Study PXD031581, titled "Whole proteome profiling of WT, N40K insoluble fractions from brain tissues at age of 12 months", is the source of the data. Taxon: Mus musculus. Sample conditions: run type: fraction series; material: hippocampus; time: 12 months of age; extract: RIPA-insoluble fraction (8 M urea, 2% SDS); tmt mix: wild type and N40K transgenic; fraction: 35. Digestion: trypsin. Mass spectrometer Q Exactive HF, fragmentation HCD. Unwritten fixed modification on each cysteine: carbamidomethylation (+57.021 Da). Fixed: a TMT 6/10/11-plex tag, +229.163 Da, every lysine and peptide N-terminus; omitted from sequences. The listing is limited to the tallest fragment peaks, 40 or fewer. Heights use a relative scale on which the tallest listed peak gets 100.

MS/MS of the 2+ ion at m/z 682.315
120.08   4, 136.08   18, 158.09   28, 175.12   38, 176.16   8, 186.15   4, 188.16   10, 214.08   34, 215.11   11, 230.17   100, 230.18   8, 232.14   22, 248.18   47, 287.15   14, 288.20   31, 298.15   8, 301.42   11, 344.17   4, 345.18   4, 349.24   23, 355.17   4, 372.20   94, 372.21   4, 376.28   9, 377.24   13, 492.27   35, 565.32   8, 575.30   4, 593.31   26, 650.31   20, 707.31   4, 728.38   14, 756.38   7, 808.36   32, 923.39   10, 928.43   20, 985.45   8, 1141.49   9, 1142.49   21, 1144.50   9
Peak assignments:
* 175.12 = y1
* 232.14 = y2
* 377.24 = b1
* 492.27 = b2
* 593.31 = b3
* 756.38 = b4
* 928.43 = b6
* 985.45 = b7
* 158.09 = y1-NH3
* 215.11 = y2-NH3
* 372.20 = y4-CH4SO
* 707.31 = y7-CH4SO
* 808.36 = y8-CH4SO
* 923.39 = y9-CH4SO
* 575.30 = b3-H2O
* 349.24 = a1
* 565.32 = a3
* 728.38 = a4
* 650.31 = precursor-CH4SO²⁺
* 120.08 = Imm-F
* 136.08 = Imm-Y
* 230.17 = whole tag
Sequences that fit:
1) FDTYGDGM(ox)GR | very strong, 99%
Mods: oxidation on M8 | Matched intensity: 69% | Bonds covered: 8 of 9 | From protein: Metabotropic glutamate receptor 3 (Grm3, Q9QYS2) | Location: 456-465 | Taxon: Mus musculus | Measured neutral mass: 1362.615 Da | Residues the ladder does not order: G5-D6